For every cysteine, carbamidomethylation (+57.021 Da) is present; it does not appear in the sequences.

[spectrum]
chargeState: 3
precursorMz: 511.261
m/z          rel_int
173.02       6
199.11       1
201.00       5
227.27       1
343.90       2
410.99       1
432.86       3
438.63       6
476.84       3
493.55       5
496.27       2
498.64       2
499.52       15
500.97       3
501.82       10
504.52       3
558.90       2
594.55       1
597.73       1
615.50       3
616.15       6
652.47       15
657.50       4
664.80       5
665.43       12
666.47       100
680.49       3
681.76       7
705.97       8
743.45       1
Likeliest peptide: SLTNDWEDHLAVK(+4) (85%) / other (15%)
PTMs: a SILAC label on K13
Chemical formula: C67H98[2H]4N18O23
Calculated monoisotopic mass: 1530.7616 Da
Precursor neutral mass: 1530.761 Da
Order not shown by the fragments: S1-L2, N4-K13
Labelled peaks: 173.02 (a_2) | 201.00 (b_2) | 616.15 (y_10²⁺) | 657.50 (y_11-H2O²⁺) | 666.47 (y_11²⁺)

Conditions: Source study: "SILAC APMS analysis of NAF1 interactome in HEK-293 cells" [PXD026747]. Sampled organism(s): Homo sapiens. The sample: strain: Flp-In T-REx 293; material: cells; time: 3 h induction. The digesting enzyme was trypsin. Measurements were performed with LTQ Orbitrap Elite as the instrument. The fragment scans are low resolution (about ±0.5 m/z).